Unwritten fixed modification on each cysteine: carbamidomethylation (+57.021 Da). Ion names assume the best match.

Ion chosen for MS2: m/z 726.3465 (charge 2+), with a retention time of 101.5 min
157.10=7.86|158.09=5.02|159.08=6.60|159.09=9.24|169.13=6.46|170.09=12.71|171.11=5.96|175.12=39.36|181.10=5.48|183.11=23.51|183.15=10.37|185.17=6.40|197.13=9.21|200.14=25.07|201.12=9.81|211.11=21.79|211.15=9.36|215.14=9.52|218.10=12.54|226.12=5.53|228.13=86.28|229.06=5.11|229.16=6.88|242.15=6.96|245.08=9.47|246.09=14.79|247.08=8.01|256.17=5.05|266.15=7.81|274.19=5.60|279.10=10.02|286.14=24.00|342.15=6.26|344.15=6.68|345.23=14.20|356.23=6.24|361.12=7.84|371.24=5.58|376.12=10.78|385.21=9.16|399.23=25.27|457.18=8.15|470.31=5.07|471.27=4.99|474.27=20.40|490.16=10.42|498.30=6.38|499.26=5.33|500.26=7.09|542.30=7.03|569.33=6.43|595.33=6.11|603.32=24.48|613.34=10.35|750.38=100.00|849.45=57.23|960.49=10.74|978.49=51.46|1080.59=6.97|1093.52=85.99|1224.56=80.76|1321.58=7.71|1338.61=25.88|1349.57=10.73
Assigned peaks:
ion	m/z
y1-NH3	158.09
int(AV)	171.11
y1	175.12
a2	200.14
b2-NH3	211.11
int(NM-CO)	218.10
b2	228.13
int(DE)	245.08
int(NM)	246.09
int(MD)	247.08
y2	274.19
b3-NH3	342.15
int(DEV)	344.15
y3	345.23
int(NMD)	361.12
int(MDE)	376.12
b4-NH3	457.18
y4	474.27
int(NMDE)	490.16
y5	603.32
y6	750.38
y7	849.45
y8-H2O	960.49
y8	978.49
y9	1093.52
y10	1224.56
y11-NH3	1321.58
y11	1338.61
Putative peptide: INMDEVFEEAVR, probability 99%
Modifications: none
Mass error: +1.5 ppm
Share of listed intensity explained: 70%
Bonds covered: 11 of 11
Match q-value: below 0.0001
Source protein: Ras-like GTP-binding protein RhoL (A0A8R2AHH7)
Position in protein: 156-167
Organism: Bombyx mori
Observed mass: 1450.678 Da
Residues the ladder does not order: none

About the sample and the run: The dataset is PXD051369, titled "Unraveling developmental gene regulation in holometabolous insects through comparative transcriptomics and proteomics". Sample origin: Bombyx mori. Sample details: material: whole animal; time: pupa, day 3 post-pupation; stage: pupa. Proteins were subjected to digestion with trypsin. Note that the data were acquired on Orbitrap Exploris 480 with HCD fragmentation.